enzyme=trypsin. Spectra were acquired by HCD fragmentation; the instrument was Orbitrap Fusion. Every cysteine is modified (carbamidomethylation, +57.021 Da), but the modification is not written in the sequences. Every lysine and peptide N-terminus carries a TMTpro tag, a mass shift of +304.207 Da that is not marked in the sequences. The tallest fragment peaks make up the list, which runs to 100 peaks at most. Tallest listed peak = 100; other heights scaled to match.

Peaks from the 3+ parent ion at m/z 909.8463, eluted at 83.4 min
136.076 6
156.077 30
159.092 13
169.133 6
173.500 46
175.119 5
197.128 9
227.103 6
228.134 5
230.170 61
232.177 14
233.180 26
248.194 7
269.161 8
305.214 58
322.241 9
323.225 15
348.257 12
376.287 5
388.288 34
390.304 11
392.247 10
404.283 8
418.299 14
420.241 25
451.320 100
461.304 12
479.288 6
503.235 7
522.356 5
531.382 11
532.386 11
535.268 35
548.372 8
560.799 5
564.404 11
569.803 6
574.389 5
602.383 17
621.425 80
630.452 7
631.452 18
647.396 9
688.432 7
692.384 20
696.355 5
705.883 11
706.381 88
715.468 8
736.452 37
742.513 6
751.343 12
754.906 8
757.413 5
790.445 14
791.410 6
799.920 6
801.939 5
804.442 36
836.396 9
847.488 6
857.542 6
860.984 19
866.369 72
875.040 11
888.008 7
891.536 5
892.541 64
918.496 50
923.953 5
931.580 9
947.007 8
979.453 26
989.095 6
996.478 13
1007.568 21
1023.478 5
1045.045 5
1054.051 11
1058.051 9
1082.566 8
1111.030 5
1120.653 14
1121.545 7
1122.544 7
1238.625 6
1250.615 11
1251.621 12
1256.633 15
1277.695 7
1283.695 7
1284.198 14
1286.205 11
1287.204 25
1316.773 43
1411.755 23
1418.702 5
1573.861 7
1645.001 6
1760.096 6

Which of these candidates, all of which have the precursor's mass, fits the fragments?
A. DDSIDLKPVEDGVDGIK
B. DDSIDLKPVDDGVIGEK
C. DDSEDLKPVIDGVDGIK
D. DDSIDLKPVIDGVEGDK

Select C (DDSEDLKPVIDGVDGIK). Number of matched b and y ions: 13 for A, 3 for B, 25 for C and 3 for D.

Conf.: almost certain, 99%
Explained peaks: {"169.133": "int. PV-CO", "197.128": "int. PV", "305.214": "whole tag", "392.247": "a1", "420.241": "b1", "451.320": "y1", "535.268": "b2", "564.404": "y2", "621.425": "y3", "706.381": "b7²⁺", "736.452": "y4", "742.513": "int. LKPV", "751.343": "b4", "754.906": "b8²⁺", "804.442": "b9²⁺", "860.984": "b10²⁺", "866.369": "b5", "875.040": "y11²⁺", "892.541": "y6", "918.496": "b11²⁺", "931.580": "y12²⁺", "947.007": "b12²⁺", "979.453": "b6", "989.095": "y13²⁺", "1007.568": "y7", "1045.045": "b14-H2O²⁺", "1054.051": "b14²⁺", "1082.566": "b15²⁺", "1120.653": "y8", "1316.773": "y10", "1411.755": "b7"}